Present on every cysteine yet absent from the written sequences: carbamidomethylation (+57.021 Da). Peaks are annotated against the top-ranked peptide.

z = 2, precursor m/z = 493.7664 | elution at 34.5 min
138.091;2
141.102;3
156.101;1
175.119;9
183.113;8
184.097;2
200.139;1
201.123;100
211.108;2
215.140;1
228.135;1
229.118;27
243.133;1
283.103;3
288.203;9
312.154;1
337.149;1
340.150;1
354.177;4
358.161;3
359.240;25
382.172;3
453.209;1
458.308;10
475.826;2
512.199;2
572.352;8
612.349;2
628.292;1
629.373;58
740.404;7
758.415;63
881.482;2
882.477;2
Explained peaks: 175.119 [y(1) +R] | 288.203 [y(2) +L] | 359.240 [y(3) +A] | 458.308 [y(4) +V] | 572.352 [y(5) +N] | 629.373 [y(6) +G] | 758.415 [y(7) +E] | 229.118 [b(2) +N(deam)L] | 358.161 [b(3) +E] | 628.292 [b(6) +GNV] | 612.349 [y(6)-NH3] | 740.404 [y(7)-H2O] | 211.108 [b(2)-H2O] | 340.150 [b(3)-H2O] | 512.199 [b(5)-NH3] | 201.123 [a(2)] | 215.140 [LE-CO internal] | 243.133 [LE internal]
Call: N(deam)LEGNVALR
Confidence in the match: 99%
Mass error: -1.0 ppm; Cleavages seen: 7 of 8; Observed mass: 985.518 Da

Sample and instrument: Species: Homo sapiens. Proteolysis: trypsin. Fragmentation was carried out by HCD.